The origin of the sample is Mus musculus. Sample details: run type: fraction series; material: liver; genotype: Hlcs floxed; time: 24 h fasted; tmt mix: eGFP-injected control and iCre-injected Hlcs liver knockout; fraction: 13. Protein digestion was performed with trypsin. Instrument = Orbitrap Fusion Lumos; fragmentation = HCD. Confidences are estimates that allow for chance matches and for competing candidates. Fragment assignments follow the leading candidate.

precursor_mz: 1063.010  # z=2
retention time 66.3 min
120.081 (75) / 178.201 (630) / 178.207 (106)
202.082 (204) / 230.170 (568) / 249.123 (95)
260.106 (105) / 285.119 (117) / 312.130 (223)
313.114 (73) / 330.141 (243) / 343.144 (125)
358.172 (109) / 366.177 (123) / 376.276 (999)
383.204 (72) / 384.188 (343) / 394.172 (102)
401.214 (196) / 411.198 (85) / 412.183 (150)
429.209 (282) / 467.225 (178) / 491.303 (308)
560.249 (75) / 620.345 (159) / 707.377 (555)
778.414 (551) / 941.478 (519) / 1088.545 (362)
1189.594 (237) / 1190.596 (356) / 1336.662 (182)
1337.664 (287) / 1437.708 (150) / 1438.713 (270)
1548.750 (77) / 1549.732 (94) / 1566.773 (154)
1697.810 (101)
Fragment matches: 376.276 is y1, 491.303 is y2, 620.345 is y3, 707.377 is y4, 778.414 is y5, 941.478 is y6, 1088.545 is y7, 1189.594 is y8, 1336.662 is y9, 1437.708 is y10, 330.141 is b4, 429.209 is b5, 560.249 is b6, 1548.750 is y11-NH3, 312.130 is b4-H2O, 313.114 is b4-NH3, 411.198 is b5-H2O, 412.183 is b5-NH3, 401.214 is a5, 202.082 is SN internal, 249.123 is TF internal, 260.106 is MQ internal, 358.172 is GSNV internal, 120.081 is imm. F, 230.170 is whole tag, 1337.664 is y9 iso1
Sequences that fit: {"AGSNVMQTFTFYASEDK(tmt)": "99%"}
Mods: a TMT 6/10/11-plex tag on K17
Molecular formula: C91[13C]4H142N21[15N]O31S
Calculated mass: 2124.0037 Da
Matched intensity: 71%
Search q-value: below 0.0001
Observed mass: 2124.005 Da